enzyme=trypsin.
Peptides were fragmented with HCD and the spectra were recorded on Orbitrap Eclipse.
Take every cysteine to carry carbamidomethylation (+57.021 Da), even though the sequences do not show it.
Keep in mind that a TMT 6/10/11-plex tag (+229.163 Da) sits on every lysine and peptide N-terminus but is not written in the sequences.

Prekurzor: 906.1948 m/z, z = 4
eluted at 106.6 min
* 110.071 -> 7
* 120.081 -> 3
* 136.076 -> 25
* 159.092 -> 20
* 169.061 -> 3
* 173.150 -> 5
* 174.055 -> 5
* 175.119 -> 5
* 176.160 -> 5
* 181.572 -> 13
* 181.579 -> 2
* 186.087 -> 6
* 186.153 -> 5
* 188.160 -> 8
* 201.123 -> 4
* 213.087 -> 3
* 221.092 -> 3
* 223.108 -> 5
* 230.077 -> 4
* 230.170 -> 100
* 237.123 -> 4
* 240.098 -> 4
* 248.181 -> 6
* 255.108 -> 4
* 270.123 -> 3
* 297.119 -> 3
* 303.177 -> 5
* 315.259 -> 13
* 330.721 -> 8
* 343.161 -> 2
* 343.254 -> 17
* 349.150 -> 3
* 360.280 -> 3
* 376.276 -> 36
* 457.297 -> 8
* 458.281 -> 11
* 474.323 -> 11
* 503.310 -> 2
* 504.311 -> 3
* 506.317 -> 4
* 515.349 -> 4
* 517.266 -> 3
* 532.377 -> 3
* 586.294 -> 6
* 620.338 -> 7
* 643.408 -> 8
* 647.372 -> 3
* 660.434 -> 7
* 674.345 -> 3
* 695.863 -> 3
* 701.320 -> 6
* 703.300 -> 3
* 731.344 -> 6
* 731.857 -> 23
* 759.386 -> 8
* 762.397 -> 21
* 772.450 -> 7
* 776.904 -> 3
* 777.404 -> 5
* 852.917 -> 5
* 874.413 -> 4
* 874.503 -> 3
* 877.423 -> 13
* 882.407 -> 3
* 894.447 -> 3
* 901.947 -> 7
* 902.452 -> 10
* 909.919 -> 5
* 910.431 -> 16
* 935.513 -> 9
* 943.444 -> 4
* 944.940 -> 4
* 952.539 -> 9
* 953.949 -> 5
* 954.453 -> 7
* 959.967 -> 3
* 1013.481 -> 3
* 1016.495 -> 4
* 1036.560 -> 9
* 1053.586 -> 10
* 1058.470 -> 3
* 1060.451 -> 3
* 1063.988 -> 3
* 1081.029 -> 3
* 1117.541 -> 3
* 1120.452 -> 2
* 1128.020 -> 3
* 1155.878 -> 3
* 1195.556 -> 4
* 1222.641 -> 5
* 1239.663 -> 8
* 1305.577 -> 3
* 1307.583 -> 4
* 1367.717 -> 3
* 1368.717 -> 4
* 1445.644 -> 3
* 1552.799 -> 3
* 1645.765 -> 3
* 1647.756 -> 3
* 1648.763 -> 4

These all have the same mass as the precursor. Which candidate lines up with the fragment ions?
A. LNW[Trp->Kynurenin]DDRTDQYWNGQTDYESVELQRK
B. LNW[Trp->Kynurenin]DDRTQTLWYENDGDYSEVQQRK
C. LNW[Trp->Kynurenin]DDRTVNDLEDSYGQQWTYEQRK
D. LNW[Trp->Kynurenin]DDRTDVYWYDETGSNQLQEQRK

C - LNW[Trp->Kynurenin]DDRTVNDLEDSYGQQWTYEQRK. b and y ions matched in the spectrum: 12 for A, 11 for B, 25 for C and 10 for D.

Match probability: 90%
Annotated peaks:
immonium Y 136.076
immonium W 159.092
internal GQ 186.087
internal TV 201.123
internal YG 221.092
internal ND 230.077
cleaved tag 230.170
a1 315.259
y3²⁺ 330.721
internal NDL 343.161
b1 343.254
internal YGQ 349.150
y1 376.276
b2 457.297
y2-NH3 515.349
b6²⁺ 517.266
y2 532.377
y7²⁺ 620.338
y3-NH3 643.408
b3 647.372
y3 660.434
b9²⁺ 674.345
b10²⁺ 731.857
b4 762.397
y4-NH3 772.450
y10²⁺ 776.904
y10²⁺ 13C 777.404
b12²⁺ 852.917
b5 877.423
y12²⁺ 901.947
y12²⁺ 13C 902.452
b13²⁺ 910.431
y5-NH3 935.513
b14-H2O²⁺ 944.940
y5 952.539
b14²⁺ 953.949
b14²⁺ 13C 954.453
b6-NH3 1016.495
y6-NH3 1036.560
y6 1053.586
b16²⁺ 1063.988
b7-NH3 1117.541
b17²⁺ 1128.020
y7-NH3 1222.641
y7 1239.663
y8 1367.717
y8 13C 1368.717
y10 1552.799